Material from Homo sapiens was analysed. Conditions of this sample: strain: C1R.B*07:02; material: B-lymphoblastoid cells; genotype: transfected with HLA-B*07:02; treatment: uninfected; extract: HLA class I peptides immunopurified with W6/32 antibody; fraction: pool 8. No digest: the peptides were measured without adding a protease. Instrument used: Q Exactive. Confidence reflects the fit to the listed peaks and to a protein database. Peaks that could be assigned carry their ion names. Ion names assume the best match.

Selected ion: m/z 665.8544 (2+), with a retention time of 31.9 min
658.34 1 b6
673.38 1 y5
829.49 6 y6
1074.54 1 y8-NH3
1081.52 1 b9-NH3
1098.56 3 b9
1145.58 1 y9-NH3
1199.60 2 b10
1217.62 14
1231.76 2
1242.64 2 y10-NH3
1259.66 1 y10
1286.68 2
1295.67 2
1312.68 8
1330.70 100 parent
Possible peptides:
1. APAFDRHFRTL	90%
Theoretical neutral mass: 1329.6942 Da | Intensity explained: 81% | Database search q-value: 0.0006 | Protein match: Synaptojanin-1 (SYNJ1, O43426) | Protein's organism: Homo sapiens